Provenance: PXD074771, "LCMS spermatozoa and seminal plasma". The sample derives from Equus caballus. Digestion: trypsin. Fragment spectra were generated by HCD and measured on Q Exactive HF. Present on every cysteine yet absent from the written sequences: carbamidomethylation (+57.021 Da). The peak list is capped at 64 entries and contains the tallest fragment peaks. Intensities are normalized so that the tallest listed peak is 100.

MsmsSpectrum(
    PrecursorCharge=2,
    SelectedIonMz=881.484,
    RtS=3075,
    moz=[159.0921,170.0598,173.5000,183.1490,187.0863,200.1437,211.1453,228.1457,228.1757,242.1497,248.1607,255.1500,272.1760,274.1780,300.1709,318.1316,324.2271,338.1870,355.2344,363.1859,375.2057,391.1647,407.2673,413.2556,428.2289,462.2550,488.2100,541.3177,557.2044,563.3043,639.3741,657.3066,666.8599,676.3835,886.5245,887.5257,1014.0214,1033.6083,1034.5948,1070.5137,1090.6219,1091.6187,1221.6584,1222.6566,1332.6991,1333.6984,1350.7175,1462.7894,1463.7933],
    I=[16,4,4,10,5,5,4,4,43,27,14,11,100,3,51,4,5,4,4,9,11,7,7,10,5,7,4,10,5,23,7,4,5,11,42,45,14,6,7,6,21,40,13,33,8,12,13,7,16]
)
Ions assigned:
248.16 → y2
363.19 → y3
462.26 → y4
563.30 → y5
676.38 → y6
886.52 → y8
1033.61 → y9
1090.62 → y10
1221.66 → y11
1462.79 → y13
300.17 → b2
413.26 → b3
541.32 → b4
1332.70 → y12-NH3
666.86 → y12-NH3²⁺
272.18 → a2
183.15 → int(PL-CO)
211.15 → int(PL)
242.15 → int(LQ)
324.23 → int(PLI)
355.23 → int(ILQ)
639.37 → int(PLITVD)
159.09 → Imm-W
887.53 → y8 M+1
1333.70 → y12-NH3 M+1
Candidates:
1. WILQMGFPLITVDTK (confidence 99%)
PTMs: none
Elemental formula: C84H132N18O21S
Intensity explained: 64%
Backbone bonds with an ion: 11 of 14
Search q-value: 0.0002
Precursor neutral mass: 1760.953 Da
Residues whose order the peaks leave open: W1-I2, P8-L9, T14-K15